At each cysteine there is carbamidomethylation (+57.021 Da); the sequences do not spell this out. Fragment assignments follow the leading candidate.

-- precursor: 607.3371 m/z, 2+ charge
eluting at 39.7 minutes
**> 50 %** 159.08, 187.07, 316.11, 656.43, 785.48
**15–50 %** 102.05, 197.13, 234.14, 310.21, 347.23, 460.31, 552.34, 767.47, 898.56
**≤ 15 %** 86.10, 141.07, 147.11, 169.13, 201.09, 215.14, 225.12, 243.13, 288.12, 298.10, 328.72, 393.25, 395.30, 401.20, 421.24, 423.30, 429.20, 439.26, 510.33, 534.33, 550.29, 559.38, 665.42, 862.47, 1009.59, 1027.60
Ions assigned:
147.11 → y1 +K
234.14 → y2 +S
347.23 → y3 +I
460.31 → y4 +L
559.38 → y5 +V
656.43 → y6 +P
328.72 → y6^2+
785.48 → y7 +E
898.56 → y8 +I
1027.60 → y9 +E
187.07 → b2 +DA
316.11 → b3 +E
429.20 → b4 +I
767.47 → y7-H2O
1009.59 → y9-H2O
298.10 → b3-H2O
159.08 → a2
288.12 → a3
401.20 → a4
169.13 → internal-PV-CO
197.13 → internal-PV
201.09 → internal-AE
215.14 → internal-EI-CO
225.12 → internal-EI-H2O
243.13 → internal-EI
310.21 → internal-PVL
423.30 → internal-PVLI
439.26 → internal-IEPV
510.33 → internal-PVLIS
86.10 → imm(L/I)
102.05 → imm(E)
Proposed sequence: DAEIEPVLISK (tentative); or DAELEPVLISK (tentative)

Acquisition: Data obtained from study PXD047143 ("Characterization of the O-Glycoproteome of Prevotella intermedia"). Sample species: Prevotella intermedia ATCC 25611 = DSM 20706. Experimental condition: strain: ATCC 25611. Enzyme: trypsin. Note that the instrument was Orbitrap Fusion Lumos.